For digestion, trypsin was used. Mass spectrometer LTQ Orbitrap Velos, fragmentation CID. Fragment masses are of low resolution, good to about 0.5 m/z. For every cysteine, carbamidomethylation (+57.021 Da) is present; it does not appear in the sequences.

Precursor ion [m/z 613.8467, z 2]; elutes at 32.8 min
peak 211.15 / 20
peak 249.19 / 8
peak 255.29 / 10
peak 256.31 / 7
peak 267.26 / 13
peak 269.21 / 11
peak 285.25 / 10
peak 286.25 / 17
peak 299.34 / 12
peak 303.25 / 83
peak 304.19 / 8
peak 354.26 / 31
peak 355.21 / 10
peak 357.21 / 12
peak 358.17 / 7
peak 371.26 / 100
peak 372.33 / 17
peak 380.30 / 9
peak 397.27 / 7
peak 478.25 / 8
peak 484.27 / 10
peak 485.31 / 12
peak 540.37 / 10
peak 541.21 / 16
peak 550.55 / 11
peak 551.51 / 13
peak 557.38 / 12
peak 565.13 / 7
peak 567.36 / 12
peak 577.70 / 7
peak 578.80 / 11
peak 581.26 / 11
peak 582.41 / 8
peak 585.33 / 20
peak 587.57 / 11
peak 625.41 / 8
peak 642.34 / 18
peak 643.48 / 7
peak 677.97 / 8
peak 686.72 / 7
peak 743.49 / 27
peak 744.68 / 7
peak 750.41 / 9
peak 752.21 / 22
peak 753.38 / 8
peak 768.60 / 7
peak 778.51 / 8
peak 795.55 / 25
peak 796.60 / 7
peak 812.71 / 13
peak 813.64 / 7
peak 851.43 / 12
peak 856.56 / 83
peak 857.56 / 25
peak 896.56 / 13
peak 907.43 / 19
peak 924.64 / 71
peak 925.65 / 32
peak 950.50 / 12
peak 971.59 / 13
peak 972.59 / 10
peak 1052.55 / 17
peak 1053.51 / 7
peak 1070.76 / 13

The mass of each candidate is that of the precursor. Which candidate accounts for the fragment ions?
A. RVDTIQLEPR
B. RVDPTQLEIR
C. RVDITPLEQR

It's C: RVDITPLEQR. Ion matches (b and y): 10 for A, 8 for B and 13 for C.

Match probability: 0.99
Annotation:
371.26 → b3
303.25 → y2
856.56 → y7
924.64 → b8
925.65 → b8 13C
354.26 → b3-17
743.49 → y6
795.55 → b7
857.56 → y7 13C
585.33 → b5
642.34 → y5
372.33 → b3 13C
286.25 → y2-17
1052.55 → b9
896.56 → a8
971.59 → y8
1070.76 → y9
557.38 → a5
567.36 → b5-18
285.25 → y2-18
972.59 → y8 13C
355.21 → b3-17 13C
484.27 → b4
625.41 → y5-17
778.51 → b7-17
643.48 → y5 13C
1053.51 → b9 13C
744.68 → y6 13C
796.60 → b7 13C